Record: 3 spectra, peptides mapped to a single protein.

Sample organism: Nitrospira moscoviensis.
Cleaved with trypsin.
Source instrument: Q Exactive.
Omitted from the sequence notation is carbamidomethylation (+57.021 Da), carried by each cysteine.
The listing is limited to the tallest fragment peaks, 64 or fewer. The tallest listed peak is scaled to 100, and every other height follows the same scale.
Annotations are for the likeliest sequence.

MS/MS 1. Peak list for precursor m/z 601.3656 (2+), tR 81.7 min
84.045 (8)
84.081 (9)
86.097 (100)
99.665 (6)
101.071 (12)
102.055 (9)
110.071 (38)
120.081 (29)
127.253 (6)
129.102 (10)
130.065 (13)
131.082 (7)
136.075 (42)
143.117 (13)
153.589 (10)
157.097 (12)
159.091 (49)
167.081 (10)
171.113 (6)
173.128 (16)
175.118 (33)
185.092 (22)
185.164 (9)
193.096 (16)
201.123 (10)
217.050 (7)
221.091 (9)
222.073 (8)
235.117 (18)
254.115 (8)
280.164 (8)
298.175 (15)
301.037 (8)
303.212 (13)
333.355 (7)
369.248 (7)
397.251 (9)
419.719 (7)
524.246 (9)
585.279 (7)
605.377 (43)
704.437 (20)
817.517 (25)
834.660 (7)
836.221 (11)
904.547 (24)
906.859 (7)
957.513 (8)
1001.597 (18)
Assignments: immonium L/I 86.097 | immonium F 120.081 | int. AV-CO 143.117 | int. SP-CO 157.097 | int. SP-H2O 167.081 | int. AV 171.113 | a(2) 173.128 | y(1) 175.118 | int. SP 185.092 | b(2) 201.123 | b(3)-H2O 280.164 | b(3) 298.175 | y(5) 605.377 | y(6) 704.437 | y(7) 817.517 | y(8) 904.547 | y(9) 1001.597
Candidate: ISPSLVFAVIR (99%)

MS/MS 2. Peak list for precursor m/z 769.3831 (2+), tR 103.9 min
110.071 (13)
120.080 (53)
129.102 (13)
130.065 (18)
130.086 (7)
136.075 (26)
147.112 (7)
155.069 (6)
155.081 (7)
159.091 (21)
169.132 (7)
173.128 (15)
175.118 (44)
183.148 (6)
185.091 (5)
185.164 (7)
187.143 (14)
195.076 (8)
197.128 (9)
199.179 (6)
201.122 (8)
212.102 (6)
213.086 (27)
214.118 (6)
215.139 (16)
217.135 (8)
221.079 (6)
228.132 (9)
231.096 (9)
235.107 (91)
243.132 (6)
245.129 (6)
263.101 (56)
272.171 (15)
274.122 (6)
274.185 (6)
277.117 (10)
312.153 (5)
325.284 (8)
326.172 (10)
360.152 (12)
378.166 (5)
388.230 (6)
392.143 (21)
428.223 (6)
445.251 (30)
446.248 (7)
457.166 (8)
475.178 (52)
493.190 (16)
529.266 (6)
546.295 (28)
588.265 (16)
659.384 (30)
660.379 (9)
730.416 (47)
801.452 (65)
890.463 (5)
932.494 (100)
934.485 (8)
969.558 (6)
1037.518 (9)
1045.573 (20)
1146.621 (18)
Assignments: immonium F 120.080 | y(1) 175.118 | int. TI-CO 187.143 | int. TI-H2O 197.128 | int. ET-H2O 213.086 | int. NV 214.118 | int. TI 215.139 | int. IM-CO 217.135 | int. ET 231.096 | a(2) 235.107 | int. IM 245.129 | b(2) 263.101 | int. MAA 274.122 | y(2) 274.185 | int. FE 277.117 | int. FET-H2O 360.152 | int. FET 378.166 | y(3) 388.230 | b(3) 392.143 | y(4)-NH3 428.223 | y(4) 445.251 | b(4)-H2O 475.178 | b(4) 493.190 | y(5)-NH3 529.266 | y(5) 546.295 | b(5)-H2O 588.265 | y(6) 659.384 | y(7) 730.416 | y(8) 801.452 | y(9) 932.494 | y(10) 1045.573 | y(11) 1146.621
Candidate: DFETIMAALTGNVR (99%)

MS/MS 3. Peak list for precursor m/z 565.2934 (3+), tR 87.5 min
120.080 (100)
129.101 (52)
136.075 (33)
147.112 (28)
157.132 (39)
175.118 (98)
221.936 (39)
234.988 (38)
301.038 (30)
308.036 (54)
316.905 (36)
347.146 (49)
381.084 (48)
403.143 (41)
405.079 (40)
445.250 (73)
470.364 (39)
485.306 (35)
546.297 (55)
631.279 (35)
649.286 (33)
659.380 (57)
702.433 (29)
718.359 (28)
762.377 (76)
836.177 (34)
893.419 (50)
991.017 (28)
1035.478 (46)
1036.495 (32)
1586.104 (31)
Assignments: immonium F 120.080 | y(1) 175.118 | y(4) 445.250 | y(5) 546.297 | b(5)-H2O 631.279 | b(5) 649.286 | y(6) 659.380 | b(6) 762.377 | b(7) 893.419 | b(9) 1035.478
Candidate: RDFETIMAALTGNVR (99%)

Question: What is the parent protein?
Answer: Membrane-bound lytic murein transglycosylase C (mltC, A0A0K2GB66).

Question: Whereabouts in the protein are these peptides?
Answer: RDFETIMAALTGNVR (75-89), DFETIMAALTGNVR (76-89), ISPSLVFAVIR (250-260).

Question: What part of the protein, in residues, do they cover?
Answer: 26 of 410 residues (6%).